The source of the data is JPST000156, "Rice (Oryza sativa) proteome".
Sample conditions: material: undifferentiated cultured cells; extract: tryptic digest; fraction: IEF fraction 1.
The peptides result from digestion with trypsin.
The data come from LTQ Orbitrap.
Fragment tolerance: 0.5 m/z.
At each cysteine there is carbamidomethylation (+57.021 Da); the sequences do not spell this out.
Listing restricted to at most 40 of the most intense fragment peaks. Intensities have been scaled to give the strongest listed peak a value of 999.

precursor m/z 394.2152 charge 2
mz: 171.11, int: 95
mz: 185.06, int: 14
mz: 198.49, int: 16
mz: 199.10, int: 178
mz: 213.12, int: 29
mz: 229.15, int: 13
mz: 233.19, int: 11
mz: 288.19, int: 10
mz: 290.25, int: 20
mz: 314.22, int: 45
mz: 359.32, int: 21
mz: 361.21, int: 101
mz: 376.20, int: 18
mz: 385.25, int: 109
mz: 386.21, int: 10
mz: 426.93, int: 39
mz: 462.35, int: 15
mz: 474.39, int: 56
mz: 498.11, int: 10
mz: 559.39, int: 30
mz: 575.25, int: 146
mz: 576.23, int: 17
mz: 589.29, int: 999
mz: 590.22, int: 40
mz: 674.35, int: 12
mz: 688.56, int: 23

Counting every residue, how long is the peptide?
Number of residues: 7.

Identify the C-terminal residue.
Arginine (R).

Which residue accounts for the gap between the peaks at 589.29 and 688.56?
Delta = 99.27; match: valine (V) (residue mass 99.07).

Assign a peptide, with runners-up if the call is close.
1) VVDLADR - high, 99%

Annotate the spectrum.
171.11  a2
199.10  b2
314.22  b3
361.21  y3
385.25  precursor-H2O^2+
474.39  y4
589.29  y5
590.22  y5 isotope
688.56  y6

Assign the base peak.
m/z 589.29 = y5; the last 5 residues (DLADR), charge 1+.